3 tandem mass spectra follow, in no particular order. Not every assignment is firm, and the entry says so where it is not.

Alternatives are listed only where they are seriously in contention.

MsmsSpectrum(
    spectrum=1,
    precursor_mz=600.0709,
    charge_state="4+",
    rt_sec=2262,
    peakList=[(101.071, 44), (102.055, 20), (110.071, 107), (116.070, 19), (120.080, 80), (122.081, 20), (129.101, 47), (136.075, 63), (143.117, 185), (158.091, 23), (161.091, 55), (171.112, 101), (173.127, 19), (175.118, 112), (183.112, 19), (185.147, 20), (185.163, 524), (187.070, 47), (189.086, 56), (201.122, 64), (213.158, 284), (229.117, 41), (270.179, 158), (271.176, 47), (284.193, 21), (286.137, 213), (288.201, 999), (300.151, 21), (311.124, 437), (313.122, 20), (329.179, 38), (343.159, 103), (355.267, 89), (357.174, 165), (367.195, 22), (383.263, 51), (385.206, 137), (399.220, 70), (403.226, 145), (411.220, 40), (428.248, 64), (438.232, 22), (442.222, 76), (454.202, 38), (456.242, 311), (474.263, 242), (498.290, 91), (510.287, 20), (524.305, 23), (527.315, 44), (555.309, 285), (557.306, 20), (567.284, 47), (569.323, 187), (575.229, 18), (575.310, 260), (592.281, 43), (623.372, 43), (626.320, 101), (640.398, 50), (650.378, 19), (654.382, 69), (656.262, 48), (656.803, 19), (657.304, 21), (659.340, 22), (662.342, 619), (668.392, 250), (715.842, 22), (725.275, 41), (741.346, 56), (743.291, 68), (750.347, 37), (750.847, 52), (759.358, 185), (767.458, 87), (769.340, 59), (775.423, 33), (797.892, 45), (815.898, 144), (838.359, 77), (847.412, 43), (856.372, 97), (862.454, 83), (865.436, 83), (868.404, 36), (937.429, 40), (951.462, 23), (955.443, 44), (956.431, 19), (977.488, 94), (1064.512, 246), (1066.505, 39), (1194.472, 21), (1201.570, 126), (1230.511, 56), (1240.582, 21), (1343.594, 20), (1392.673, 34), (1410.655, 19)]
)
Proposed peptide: IVGIDAVVLSTQHSDSISTADLR
Match confidence: high, 99%
Calculated mass: 2396.2547 Da
Species: Vibrio cholerae
Order taken from the database: I1-V2, T11-Q12
Peaks accounted for: 101.071 [Q immonium] | 110.071 [H immonium] | 143.117 [internal GI-CO] | 158.091 [y1-NH3] | 161.091 [internal ST-CO] | 171.112 [internal GI] | 173.127 [internal LS-CO] | 175.118 [y1] | 183.112 [internal LS-H2O] | 185.163 [a2] | 187.070 [internal DA] | 189.086 [internal ST] | 201.122 [internal LS] | 213.158 [b2] | 229.117 [internal ID] | 270.179 [b3] | 271.176 [y2-NH3] | 286.137 [internal GID] | 288.201 [y2] | 300.151 [internal IDA] | 355.267 [a4] | 357.174 [internal GIDA] | 383.263 [b4] | 385.206 [internal VGID] | 399.220 [internal IDAV] | 403.226 [y3] | 454.202 [internal STQH] | 474.263 [y4] | 498.290 [b5] | 569.323 [b6] | 575.310 [y5] | 592.281 [y11-H2O++] | 640.398 [a7] | 650.378 [b7-H2O] | 656.803 [y12-NH3++] | 657.304 [y12-NH3++ M+1] | 662.342 [y6] | 668.392 [b7] | 715.842 [y13++] | 750.347 [y14-H2O++] | 750.847 [y14-NH3++] | 759.358 [y14++] | 767.458 [b8] | 775.423 [y7] | 815.898 [y15++] | 862.454 [y8] | 865.436 [y16++] | 977.488 [y9] | 1064.512 [y10] | 1201.570 [y11]

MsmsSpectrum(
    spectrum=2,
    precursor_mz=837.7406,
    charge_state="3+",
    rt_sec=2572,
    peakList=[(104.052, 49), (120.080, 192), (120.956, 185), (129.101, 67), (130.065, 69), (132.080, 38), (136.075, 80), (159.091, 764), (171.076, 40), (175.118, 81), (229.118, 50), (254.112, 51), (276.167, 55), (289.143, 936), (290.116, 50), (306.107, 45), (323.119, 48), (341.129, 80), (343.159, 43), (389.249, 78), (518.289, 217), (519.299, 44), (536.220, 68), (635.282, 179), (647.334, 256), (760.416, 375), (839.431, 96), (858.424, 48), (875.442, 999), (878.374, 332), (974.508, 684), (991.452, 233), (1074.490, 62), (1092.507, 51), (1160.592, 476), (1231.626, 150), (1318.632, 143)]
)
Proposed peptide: TGMVM(+15.99)VGGEITTSAWVDIEEITR
Match confidence: medium, 75%
Alternative assignments: TGM(+15.99)VMVGGEITTSAWVDIEEITR, very low, 25%
Same sequence; the site is what is uncertain.
Species: Vibrio cholerae
Peaks accounted for, taking the likeliest candidate: 104.052 [M immonium] | 159.091 [W immonium] | 175.118 [y1] | 229.118 [internal DI] | 276.167 [y2] | 290.116 [b3] | 343.159 [internal VGGE] | 389.249 [y3] | 518.289 [y4] | 536.220 [b5] | 635.282 [b6] | 647.334 [y5] | 760.416 [y6] | 858.424 [y7-NH3] | 875.442 [y7] | 878.374 [b9] | 974.508 [y8] | 991.452 [b10] | 1074.490 [b11-H2O] | 1092.507 [b11] | 1160.592 [y9] | 1231.626 [y10]

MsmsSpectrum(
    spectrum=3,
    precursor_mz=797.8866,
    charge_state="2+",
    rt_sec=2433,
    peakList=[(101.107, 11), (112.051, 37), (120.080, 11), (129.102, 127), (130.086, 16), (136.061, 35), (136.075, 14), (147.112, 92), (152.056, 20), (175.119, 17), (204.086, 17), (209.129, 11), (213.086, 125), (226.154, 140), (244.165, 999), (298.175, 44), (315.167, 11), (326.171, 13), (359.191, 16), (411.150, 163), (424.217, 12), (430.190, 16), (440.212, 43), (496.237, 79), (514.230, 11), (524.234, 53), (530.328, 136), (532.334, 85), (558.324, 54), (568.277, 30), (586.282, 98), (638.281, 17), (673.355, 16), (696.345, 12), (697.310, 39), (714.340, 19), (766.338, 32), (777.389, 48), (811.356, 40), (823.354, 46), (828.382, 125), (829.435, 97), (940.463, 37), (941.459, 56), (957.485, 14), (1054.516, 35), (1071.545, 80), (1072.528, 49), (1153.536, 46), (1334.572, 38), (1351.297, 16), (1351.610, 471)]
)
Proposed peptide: (-17.03)-QSPDINQGVDKADPK
Match confidence: high, 99%
Calculated mass: 1593.7635 Da
Species: Vibrio cholerae
Order taken from the database: Q1-D4, K11-A12
Peaks accounted for: 101.107 [K immonium] | 129.102 [y1-H2O] | 130.086 [y1-NH3] | 147.112 [y1] | 213.086 [internal PD] | 226.154 [y2-H2O] | 244.165 [y2] | 315.167 [internal DKA] | 326.171 [internal PDI] | 359.191 [y3] | 411.150 [b4] | 430.190 [internal DKAD] | 440.212 [internal PDIN] | 496.237 [a5] | 524.234 [b5] | 558.324 [y5] | 638.281 [b6] | 673.355 [y6] | 766.338 [b7] | 823.354 [b8] | 829.435 [y8] | 940.463 [y9-NH3] | 1054.516 [y10-NH3] | 1071.545 [y10] | 1334.572 [b13-NH3] | 1351.610 [b13]

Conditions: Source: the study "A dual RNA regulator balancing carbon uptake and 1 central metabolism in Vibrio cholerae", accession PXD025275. This sample is of Vibrio cholerae O1 biovar El Tor str. N16961 origin. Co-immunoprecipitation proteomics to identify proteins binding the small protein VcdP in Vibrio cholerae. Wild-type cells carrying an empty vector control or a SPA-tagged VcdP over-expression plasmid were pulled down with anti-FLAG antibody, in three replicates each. Digestion enzyme: trypsin. These are HCD spectra acquired on Q Exactive Plus.